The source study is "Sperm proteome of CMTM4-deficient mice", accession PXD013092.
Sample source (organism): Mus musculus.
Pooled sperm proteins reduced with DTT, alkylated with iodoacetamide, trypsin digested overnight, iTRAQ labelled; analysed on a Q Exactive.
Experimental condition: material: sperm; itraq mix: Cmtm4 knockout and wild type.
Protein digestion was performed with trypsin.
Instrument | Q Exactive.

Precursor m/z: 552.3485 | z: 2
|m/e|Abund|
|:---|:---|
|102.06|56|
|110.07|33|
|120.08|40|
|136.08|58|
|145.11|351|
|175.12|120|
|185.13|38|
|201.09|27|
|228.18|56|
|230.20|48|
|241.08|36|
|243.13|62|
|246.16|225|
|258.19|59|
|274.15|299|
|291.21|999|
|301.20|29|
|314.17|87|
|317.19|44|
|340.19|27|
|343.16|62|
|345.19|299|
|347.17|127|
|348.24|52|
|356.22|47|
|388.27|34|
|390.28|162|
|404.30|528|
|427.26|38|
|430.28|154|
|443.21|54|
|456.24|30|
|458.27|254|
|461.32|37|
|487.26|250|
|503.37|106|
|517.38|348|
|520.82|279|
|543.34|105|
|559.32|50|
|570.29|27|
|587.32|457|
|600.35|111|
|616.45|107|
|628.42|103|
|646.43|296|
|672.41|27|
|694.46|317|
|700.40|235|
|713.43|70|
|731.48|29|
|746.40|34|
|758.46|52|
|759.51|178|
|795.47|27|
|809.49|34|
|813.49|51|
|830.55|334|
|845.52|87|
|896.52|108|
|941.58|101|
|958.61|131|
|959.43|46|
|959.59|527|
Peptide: (+144.10)-EALELLK(+144.10) - 0.35 or (+144.10)-EALELIK(+144.10) - 0.35 or (+144.10)-EAIEILK(+144.10) - 0.15 or (+144.10)-EAIELIK(+144.10) - 0.15
Mass alone cannot separate the I and L versions.
Neutral mass: 1102.682 Da
Marked peaks (best match): [(102.06, "imm(E)"), (145.11, "tag ion"), (185.13, "internal AL"), (243.13, "internal LE"), (246.16, "a1"), (274.15, "b1"), (291.21, "y1"), (314.17, "internal ALE"), (317.19, "a2"), (345.19, "b2"), (356.22, "internal LEL"), (404.30, "y2"), (427.26, "internal ALEL"), (430.28, "a3"), (458.27, "b3"), (517.38, "y3"), (543.34, "precursor-H2O++"), (559.32, "a4"), (587.32, "b4"), (628.42, "y4-H2O"), (646.43, "y4"), (672.41, "a5"), (700.40, "b5"), (759.51, "y5"), (795.47, "b6-H2O"), (813.49, "b6"), (830.55, "y6")]